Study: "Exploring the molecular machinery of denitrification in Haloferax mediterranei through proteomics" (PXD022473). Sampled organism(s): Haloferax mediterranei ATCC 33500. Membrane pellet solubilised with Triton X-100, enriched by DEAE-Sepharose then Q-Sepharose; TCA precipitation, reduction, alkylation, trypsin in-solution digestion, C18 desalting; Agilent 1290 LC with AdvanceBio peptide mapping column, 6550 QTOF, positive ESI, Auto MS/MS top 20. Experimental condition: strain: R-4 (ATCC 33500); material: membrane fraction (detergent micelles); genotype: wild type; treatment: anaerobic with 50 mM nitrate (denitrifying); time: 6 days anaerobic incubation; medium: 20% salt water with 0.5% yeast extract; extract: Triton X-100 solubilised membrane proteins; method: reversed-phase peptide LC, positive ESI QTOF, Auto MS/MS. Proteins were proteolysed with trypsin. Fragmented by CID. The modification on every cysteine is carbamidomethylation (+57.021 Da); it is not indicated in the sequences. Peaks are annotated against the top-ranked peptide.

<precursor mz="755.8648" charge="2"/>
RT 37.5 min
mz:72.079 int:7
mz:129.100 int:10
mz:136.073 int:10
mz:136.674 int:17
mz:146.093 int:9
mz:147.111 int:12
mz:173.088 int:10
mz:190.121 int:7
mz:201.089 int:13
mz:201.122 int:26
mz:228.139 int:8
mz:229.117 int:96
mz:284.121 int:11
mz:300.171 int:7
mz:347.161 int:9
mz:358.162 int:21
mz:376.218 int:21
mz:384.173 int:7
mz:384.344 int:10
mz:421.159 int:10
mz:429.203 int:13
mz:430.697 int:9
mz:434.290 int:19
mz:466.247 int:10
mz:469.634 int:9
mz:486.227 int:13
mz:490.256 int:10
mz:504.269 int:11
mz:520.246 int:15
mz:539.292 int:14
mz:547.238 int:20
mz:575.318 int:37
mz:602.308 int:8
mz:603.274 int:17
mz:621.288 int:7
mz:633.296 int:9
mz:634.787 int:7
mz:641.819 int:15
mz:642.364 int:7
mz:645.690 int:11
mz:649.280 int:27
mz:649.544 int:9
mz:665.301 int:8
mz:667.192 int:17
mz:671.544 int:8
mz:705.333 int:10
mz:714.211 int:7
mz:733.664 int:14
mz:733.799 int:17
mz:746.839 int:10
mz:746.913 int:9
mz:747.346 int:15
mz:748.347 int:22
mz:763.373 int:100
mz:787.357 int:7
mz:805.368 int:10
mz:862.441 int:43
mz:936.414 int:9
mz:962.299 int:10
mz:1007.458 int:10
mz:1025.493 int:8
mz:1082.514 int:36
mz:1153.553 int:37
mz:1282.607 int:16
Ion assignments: y1 +K 147.111, y3 +QT 376.218, y4 +Q 504.269, y5 +A 575.318, y7 +GM 763.373, y8 +V 862.441, y9 +Y 1025.493, y10 +G 1082.514, y11 +A 1153.553, y12 +E 1282.607, y12++ 641.819, b2 +VE 229.117, b3 +E 358.162, b4 +A 429.203, b5 +G 486.227, b6 +Y 649.280, b7 +V 748.347, b8 +G 805.368, b9 +M 936.414, b10 +A 1007.458, y1-H2O 129.100, y12-NH3++ 633.296, b8-H2O 787.357, a2 201.122, a6 621.288, precursor-NH3++ 747.346, V immonium 72.079, Y immonium 136.073
Call: VEEAGYVGMAQQTK (very high, 99%)
Modifications: none | Formula: C64H103N17O23S | Calculated monoisotopic mass: 1509.7133 Da | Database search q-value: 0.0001 | From protein: Carbohydrate ABC transporter substrate-binding protein (HFX_2896, I3R8K6) | Protein's organism: Haloferax mediterranei